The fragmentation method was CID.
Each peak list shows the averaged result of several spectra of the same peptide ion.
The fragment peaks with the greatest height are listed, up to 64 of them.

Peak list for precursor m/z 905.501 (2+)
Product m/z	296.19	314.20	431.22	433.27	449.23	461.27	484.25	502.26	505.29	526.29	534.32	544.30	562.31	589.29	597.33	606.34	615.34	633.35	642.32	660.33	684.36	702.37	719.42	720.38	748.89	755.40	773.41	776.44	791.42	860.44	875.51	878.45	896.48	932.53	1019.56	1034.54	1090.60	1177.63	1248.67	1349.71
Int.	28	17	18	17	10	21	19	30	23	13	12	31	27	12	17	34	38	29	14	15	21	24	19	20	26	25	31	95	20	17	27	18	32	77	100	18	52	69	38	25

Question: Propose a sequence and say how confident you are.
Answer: LSIFTASASGVGLTSTAVK
Match probability: 99%

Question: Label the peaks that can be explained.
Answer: 505.29 -> y5, 606.34 -> y6 +T, 719.42 -> y7 +L, 776.44 -> y8 +G, 875.51 -> y9 +V, 932.53 -> y10 +G, 1019.56 -> y11 +S, 1090.60 -> y12 +A, 1177.63 -> y13 +S, 1248.67 -> y14 +A, 1349.71 -> y15 +T, 748.89 -> y16^2+ +F, 314.20 -> b3 +LSI, 461.27 -> b4 +F, 562.31 -> b5 +T, 633.35 -> b6 +A, 720.38 -> b7 +S, 791.42 -> b8 +A, 878.45 -> b9 +S, 1034.54 -> b11 +GV, 296.19 -> b3-18, 544.30 -> b5-18, 615.34 -> b6-18, 702.37 -> b7-18, 773.41 -> b8-18, 860.44 -> b9-18, 433.27 -> a4, 534.32 -> a5, 896.48 -> precursor-18^2+, 449.23 -> int SIFT

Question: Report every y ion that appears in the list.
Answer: y5, y6, y7, y8, y9, y10, y11, y12, y13, y14, y15 and y16.